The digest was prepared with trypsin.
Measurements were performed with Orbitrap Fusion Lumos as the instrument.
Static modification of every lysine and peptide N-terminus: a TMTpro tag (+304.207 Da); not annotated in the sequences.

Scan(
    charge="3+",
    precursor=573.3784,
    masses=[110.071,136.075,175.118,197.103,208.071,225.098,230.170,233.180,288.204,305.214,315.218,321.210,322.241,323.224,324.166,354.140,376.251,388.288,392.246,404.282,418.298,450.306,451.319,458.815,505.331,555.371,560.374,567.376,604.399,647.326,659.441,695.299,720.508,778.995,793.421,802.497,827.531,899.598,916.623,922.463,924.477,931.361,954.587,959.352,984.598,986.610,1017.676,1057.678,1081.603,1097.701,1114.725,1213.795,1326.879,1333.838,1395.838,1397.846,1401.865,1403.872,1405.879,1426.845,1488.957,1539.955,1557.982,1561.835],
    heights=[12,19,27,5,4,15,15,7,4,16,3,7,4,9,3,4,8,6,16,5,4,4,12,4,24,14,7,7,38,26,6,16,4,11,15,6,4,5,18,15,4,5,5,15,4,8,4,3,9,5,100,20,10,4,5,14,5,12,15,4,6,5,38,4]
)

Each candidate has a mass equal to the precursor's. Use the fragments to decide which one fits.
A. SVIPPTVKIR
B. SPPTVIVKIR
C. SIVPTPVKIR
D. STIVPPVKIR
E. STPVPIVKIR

Answer: C
Matched b and y ions stand at 8 for A, 5 for B, 13 for C, 8 for D and 5 for E.

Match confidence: very high
Annotated peaks: 175.12 is y1; 288.20 is y2; 305.21 is cleaved tag; 392.25 is b1; 450.31 is y5-NH3++; 458.82 is y5++; 505.33 is b2; 567.38 is p-H2O+++; 604.40 is b3; 720.51 is y3; 802.50 is b5; 827.53 is int. PTPVK; 899.60 is y5-NH3; 916.62 is y5; 1017.68 is y6; 1097.70 is y7-NH3; 1114.73 is y7; 1213.80 is y8; 1326.88 is y9